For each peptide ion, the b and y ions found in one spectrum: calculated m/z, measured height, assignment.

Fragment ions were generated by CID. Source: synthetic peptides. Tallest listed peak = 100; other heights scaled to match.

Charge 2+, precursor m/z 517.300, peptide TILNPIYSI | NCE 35
902.50 [45] b8
819.46 [15] y7
815.47 [66] b7
706.38 [8] y6
652.40 [50] b6
592.33 [75] y5
539.32 [1] b5
495.28 [69] y4
442.27 [100] b4
382.20 [50] y3
328.22 [5] b3
219.13 [39] y2
215.14 [17] b2

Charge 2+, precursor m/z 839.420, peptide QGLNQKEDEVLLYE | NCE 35
1530.78 [1] b13
1492.75 [1] y12
1379.67 [2] y11
1367.72 [30] b12
1265.63 [1] y10
1254.63 [31] b11
1141.55 [19] b10
1137.57 [3] y9
1042.48 [5] b9
1009.47 [1] y8
913.44 [4] b8
880.43 [1] y7
798.41 [3] b7
775.39 [1] y13++
765.89 [100] b13++
746.88 [1] y12++
690.34 [1] y11++
684.36 [99] b12++
669.37 [3] b6
636.36 [4] y5
633.32 [1] y10++
627.82 [48] b11++
571.28 [8] b10++
569.29 [2] y9++
541.27 [7] b5
537.29 [10] y4
521.74 [1] b9++
457.22 [1] b8++
424.21 [10] y3
413.21 [3] b4
311.12 [26] y2
299.17 [2] b3

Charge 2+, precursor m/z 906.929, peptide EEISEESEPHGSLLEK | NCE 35
1683.81 [1] y15
1666.74 [5] b15
1554.76 [2] y14
1537.70 [4] b14
1441.68 [12] y13
1424.62 [4] b13
1354.65 [7] y12
1311.53 [3] b12
1225.61 [22] y11
1224.50 [4] b11
1167.48 [10] b10
1096.56 [30] y10
1030.42 [1] b9
1009.53 [12] y9
933.37 [5] b8
880.49 [100] y8
842.41 [7] y15++
833.88 [3] b15++
804.33 [3] b7
783.44 [6] y7
777.89 [22] y14++
769.35 [2] b14++
721.34 [22] y13++
717.29 [4] b6
712.81 [3] b13++
677.83 [4] y12++
656.27 [1] b12++
646.38 [18] y6
613.31 [2] y11++
589.36 [4] y5
588.25 [2] b5
584.24 [1] b10++
548.79 [1] y10++
505.27 [1] y9++
502.32 [4] y4
459.21 [3] b4
440.75 [1] y8++
389.24 [4] y3
372.18 [1] b3
276.16 [1] y2
259.09 [1] b2

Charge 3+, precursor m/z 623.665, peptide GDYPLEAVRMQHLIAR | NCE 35
1132.55 [1] b10
1001.51 [1] b9
906.48 [1] y15++
868.48 [1] y7
848.97 [12] y14++
845.40 [3] b8
812.42 [1] b14++
767.44 [100] y13++
755.88 [3] b13++
746.34 [1] b7
737.44 [1] y6
718.91 [10] y12++
699.34 [5] b12++
675.30 [1] b6
662.37 [11] y11++
630.81 [1] b11++
609.38 [4] y5
597.85 [17] y10++
566.78 [99] b10++
562.33 [6] y9++
546.26 [2] b5
501.26 [1] b9++
472.32 [4] y4
434.74 [1] y7++
433.17 [2] b4
369.22 [1] y6++
359.24 [2] y3
336.12 [3] b3
305.20 [1] y5++
246.16 [1] y2
236.67 [1] y4++

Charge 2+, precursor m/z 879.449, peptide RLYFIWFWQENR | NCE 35
1601.79 [33] y11
1583.78 [26] b11
1488.71 [22] y10
1469.74 [100] b10
1340.69 [16] b9
1325.64 [18] y9
1212.64 [40] b8
1178.57 [26] y8
1065.49 [53] y7
1026.56 [70] b7
879.49 [2] b6
879.41 [2] y6
792.39 [20] b11++
744.86 [62] y10++
735.37 [32] b10++
732.34 [54] y5
693.41 [69] b5
670.85 [13] b9++
663.32 [2] y9++
606.82 [6] b8++
580.32 [16] b4
546.26 [10] y4
440.25 [1] b6++
440.21 [1] y6++
433.26 [6] b3
418.20 [7] y3
289.16 [35] y2
270.19 [1] b2

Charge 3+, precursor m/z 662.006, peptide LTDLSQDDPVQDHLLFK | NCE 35
1327.60 [2] b12
1326.67 [2] y11
1211.64 [1] y10
1096.61 [18] y9
999.56 [3] y8
985.45 [2] b9
935.96 [36] y16++
919.45 [11] b16++
900.49 [13] y7
888.39 [36] b8
845.92 [7] b15++
773.37 [17] b7
772.44 [39] y6
732.83 [7] b13++
727.87 [36] y12++
658.34 [1] b6
606.32 [37] y10++
548.81 [100] y9++
530.28 [19] b5
520.35 [11] y4
500.28 [14] y8++
443.25 [12] b4
407.27 [6] y3
386.72 [6] y6++
330.17 [27] b3
329.21 [3] y5++
294.18 [8] y2
260.68 [2] y4++
215.14 [10] b2
204.14 [4] y3++

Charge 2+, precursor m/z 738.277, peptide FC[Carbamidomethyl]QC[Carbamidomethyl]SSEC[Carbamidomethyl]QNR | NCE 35
1328.48 [1] y10
1301.43 [11] b10
1187.39 [9] b9
1168.45 [97] y9
1059.33 [10] b8
1040.39 [100] y8
899.30 [23] b7
880.36 [96] y7
793.33 [70] y6
770.26 [6] b6
706.29 [50] y5
683.23 [18] b5
664.74 [49] y10++
596.20 [32] b4
584.73 [13] y9++
577.25 [90] y4
440.68 [1] y7++
436.16 [21] b3
417.22 [24] y3
397.17 [1] y6++
308.11 [47] b2
289.16 [28] y2

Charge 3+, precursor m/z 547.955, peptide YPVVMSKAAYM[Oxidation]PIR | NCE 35
1381.73 [1] y12
1257.60 [1] b11
1183.60 [1] y10
1110.57 [1] b10
1052.56 [1] y9
965.52 [1] y8
947.50 [1] b9
876.46 [1] b8
837.43 [7] y7
805.43 [2] b7
766.39 [6] y6
734.37 [1] b13++
695.35 [7] y5
691.37 [100] y12++
677.33 [2] b6
641.84 [61] y11++
629.30 [2] b11++
592.30 [60] y10++
590.30 [3] b5
555.79 [1] b10++
532.29 [6] y4
526.78 [39] y9++
483.27 [5] y8++
474.25 [3] b9++
459.26 [7] b4
438.74 [1] b8++
419.22 [3] y7++
403.22 [1] b7++
385.26 [9] y3
383.70 [1] y6++
360.19 [8] b3
348.18 [4] y5++
288.20 [1] y2
266.65 [1] y4++
261.12 [11] b2
193.13 [1] y3++
175.12 [1] y1